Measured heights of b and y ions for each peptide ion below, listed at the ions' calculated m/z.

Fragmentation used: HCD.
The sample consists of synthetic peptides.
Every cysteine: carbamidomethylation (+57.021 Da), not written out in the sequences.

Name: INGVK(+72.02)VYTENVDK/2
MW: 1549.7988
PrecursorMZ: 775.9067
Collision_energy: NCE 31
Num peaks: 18
147.113 23 y1
228.134 69 b2
262.140 18 y2
285.156 83 b3
361.208 2 y3
384.224 6 b4
474.263 4 b8++
475.251 29 y4
584.340 8 b5
604.294 19 y5
633.832 3 y10++
702.854 5 b12++
705.341 32 y6
719.365 4 y12++
868.405 100 y7
967.473 59 y8
1167.589 75 y9
1323.679 15 y11

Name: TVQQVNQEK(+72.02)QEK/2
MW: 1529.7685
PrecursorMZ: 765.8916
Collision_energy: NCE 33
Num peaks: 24
147.113 10 y1
201.123 31 b2
276.155 11 y2
329.182 28 b3
404.214 16 y3
431.219 1 y6++
457.241 17 b4
488.241 2 y7++
537.775 2 y8++
556.309 5 b5
601.804 1 y9++
604.330 36 y4
665.833 2 y10++
670.352 1 b6
715.368 7 y11++
733.373 35 y5
798.410 3 b7
861.431 21 y6
927.453 4 b8
975.474 100 y7
1074.543 62 y8
1127.569 1 b9
1202.601 34 y9
1330.660 18 y10

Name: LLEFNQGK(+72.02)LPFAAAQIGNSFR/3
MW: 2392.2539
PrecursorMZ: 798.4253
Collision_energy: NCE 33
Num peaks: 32
175.119 11 y1
227.175 15 b2
322.187 6 y2
356.218 9 b3
409.219 8 y3
411.217 1 y7++
482.254 3 y9++
501.766 8 b8++
503.286 4 b4
523.262 12 y4
558.308 5 b9++
580.284 100 y5
606.835 5 b10++
617.329 5 b5
639.833 9 y12++
680.369 3 b11++
693.368 62 y6
696.375 7 y13++
715.888 3 b12++
745.388 6 b6
802.409 9 b7
821.426 55 y7
892.464 62 y8
963.501 62 y9
1002.525 26 b8
1034.538 58 y10
1036.544 6 b19++
1115.609 37 b9
1181.606 20 y11
1278.659 57 y12
1359.731 2 b11
1391.743 9 y13

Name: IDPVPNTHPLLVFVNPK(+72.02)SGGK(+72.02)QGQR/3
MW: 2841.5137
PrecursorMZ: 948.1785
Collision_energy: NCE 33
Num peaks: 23
175.119 12 y1
229.118 10 b2
326.171 14 b3
360.199 9 y3
425.239 5 b4
488.258 9 y4
593.812 48 y10++
648.869 4 b12++
745.395 6 y6
802.417 31 y7
874.442 5 b8
889.449 75 y8
1084.579 5 b10
1089.565 17 y9
1186.617 100 y10
1197.663 6 b11
1296.731 10 b12
1300.660 37 y11
1399.729 5 y12
1443.799 11 b13
1542.868 4 b14
1546.797 5 y13
1656.911 8 b15

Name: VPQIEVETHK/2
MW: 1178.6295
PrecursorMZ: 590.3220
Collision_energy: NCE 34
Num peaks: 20
147.113 9 y1
197.128 15 b2
284.172 12 y2
325.187 9 b3
371.690 1 y6++
385.219 15 y3
438.271 3 b4
492.261 4 y8++
514.262 11 y4
517.269 1 b9++
540.788 100 y9++
567.314 6 b5
613.330 16 y5
666.382 1 b6
742.373 35 y6
795.425 1 b7
855.457 61 y7
896.472 1 b8
983.516 26 y8
1080.568 10 y9

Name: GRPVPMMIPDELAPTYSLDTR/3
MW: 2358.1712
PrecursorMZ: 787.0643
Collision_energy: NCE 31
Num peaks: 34
175.119 72 y1
254.156 2 b5++
276.167 42 y2
296.158 7 y5++
311.183 12 b3
319.676 2 b6++
385.196 7 b7++
391.194 27 y3
410.251 13 b4
428.214 4 y7++
441.738 5 b8++
476.740 31 y8++
512.259 28 y9++
568.801 2 y10++
591.310 18 y5
612.299 15 b11++
638.344 18 b6
668.841 2 b12++
752.886 5 b14++
754.373 8 y6
769.385 54 b7
795.904 3 y14++
855.421 4 y7
861.424 1 y15++
882.469 56 b8
928.458 6 b17++
952.473 100 y8
1023.511 30 y9
1094.549 16 b10
1136.595 10 y10
1223.591 16 b11
1407.712 9 b13
1477.717 21 y13
1504.765 1 b14

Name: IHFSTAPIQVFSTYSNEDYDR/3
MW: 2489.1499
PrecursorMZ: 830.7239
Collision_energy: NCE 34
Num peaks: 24
175.119 100 y1
243.129 13 b4++
251.150 23 b2
290.146 9 y2
377.698 34 b7++
398.219 17 b3
434.240 8 b8++
453.209 33 y3
498.269 15 b9++
568.236 15 y4
586.298 8 b5
657.336 100 b6
697.279 10 y5
754.388 13 b7
811.322 30 y6
867.472 36 b8
898.354 79 y7
995.531 43 b9
1061.417 48 y8
1094.599 23 b10
1162.465 52 y9
1249.497 70 y10
1396.565 48 y11
1495.634 10 y12

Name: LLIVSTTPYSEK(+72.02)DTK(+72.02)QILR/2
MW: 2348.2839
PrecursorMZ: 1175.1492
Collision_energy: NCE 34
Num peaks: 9
175.119 24 y1
227.175 100 b2
288.203 10 y2
340.259 46 b3
439.328 11 b4
529.346 11 y4
830.509 21 y6
1361.727 11 y10
1621.843 65 y12